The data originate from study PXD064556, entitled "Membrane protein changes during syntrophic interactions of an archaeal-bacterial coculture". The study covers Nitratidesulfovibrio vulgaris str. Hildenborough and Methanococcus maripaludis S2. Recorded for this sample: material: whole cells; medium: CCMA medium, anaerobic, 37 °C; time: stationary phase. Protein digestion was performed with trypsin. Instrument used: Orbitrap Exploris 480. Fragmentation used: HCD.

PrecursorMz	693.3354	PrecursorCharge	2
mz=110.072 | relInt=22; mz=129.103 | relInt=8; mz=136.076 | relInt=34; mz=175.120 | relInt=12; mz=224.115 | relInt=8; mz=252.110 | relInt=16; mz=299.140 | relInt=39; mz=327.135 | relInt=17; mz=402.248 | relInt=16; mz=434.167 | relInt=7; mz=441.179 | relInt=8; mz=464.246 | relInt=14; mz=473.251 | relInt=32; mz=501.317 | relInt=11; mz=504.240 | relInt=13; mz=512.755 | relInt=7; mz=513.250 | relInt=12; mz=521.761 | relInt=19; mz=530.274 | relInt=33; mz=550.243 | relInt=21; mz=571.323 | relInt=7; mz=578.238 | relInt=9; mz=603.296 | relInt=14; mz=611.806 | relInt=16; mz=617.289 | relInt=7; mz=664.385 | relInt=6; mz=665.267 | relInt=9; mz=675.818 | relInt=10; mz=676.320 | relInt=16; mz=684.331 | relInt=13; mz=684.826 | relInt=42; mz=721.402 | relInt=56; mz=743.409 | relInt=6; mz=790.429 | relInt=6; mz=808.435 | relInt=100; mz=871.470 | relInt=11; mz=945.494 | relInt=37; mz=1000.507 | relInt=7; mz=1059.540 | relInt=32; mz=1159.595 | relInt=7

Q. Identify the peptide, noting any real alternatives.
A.
1. YYNHSGYVGGLR | confident

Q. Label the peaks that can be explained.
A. 110.072 (immonium H), 136.076 (immonium Y), 175.120 (y(1)), 224.115 (int. NH-CO), 252.110 (int. NH), 299.140 (a(2)), 327.135 (b(2)), 402.248 (y(4)), 441.179 (b(3)), 464.246 (y(9)-H2O(2+)), 473.251 (y(9)(2+)), 501.317 (y(5)), 521.761 (y(10)-NH3(2+)), 530.274 (y(10)(2+)), 550.243 (a(4)), 578.238 (b(4)), 603.296 (y(11)-NH3(2+)), 611.806 (y(11)(2+)), 664.385 (y(6)), 665.267 (b(5)), 684.331 (precursor-H2O(2+)), 684.826 (precursor-NH3(2+)), 721.402 (y(7)), 790.429 (y(8)-H2O), 808.435 (y(8)), 945.494 (y(9)), 1059.540 (y(10))

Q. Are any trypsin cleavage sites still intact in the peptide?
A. No site was missed.

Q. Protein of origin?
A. Large ribosomal subunit protein uL13 (rplM, Q728T4, Nitratidesulfovibrio vulgaris), residues 74 to 85.

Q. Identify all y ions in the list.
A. y1, y4, y5, y6, y7, y8, y9, y10 and y11.

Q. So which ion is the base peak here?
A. The peak at m/z 808.435 belongs to y(8), i.e. the last 8 residues (SGYVGGLR), charge 1+.